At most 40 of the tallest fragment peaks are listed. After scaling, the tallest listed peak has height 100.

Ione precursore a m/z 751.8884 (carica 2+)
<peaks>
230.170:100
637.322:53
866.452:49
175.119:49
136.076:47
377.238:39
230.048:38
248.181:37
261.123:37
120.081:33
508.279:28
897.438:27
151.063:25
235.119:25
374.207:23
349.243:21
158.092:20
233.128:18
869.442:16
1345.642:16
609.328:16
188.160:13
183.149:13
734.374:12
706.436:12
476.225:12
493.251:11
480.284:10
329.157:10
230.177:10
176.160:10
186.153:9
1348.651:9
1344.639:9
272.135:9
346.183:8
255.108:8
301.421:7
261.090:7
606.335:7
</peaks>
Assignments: 175.119 y_1 +R; 346.183 y_3 +GN; 493.251 y_4 +F; 606.335 y_5 +I; 866.452 y_7 +PY; 377.238 b_1 +[TMT6plex]-F; 508.279 b_2 +M; 637.322 b_3 +E; 734.374 b_4 +P; 897.438 b_5 +Y; 158.092 y_1-NH3; 272.135 y_2-NH3; 329.157 y_3-NH3; 476.225 y_4-NH3; 349.243 a_1; 480.284 a_2; 609.328 a_3; 869.442 a_5; 233.128 int(PY-CO); 261.090 int(ME); 261.123 int(PY); 374.207 int(PYI); 120.081 Imm-F; 136.076 Imm-Y; 230.170 tag ion
Peptide matches:
  [TMT6plex]-FMEPYIFGNR | 0.99
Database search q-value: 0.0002
Taxon: Mus musculus
Neutral mass: 1501.762 Da
Order not fixed by the main ion series: G8-N9

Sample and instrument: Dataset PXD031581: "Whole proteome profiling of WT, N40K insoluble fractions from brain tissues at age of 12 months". The sample was taken from Mus musculus. The sample: run type: fraction series; material: hippocampus; time: 12 months of age; extract: RIPA-insoluble fraction (8 M urea, 2% SDS); tmt mix: wild type and N40K transgenic; fraction: 28. Peptides were produced with trypsin as the protease. Fragmentation was carried out by HCD, with Q Exactive HF as the instrument.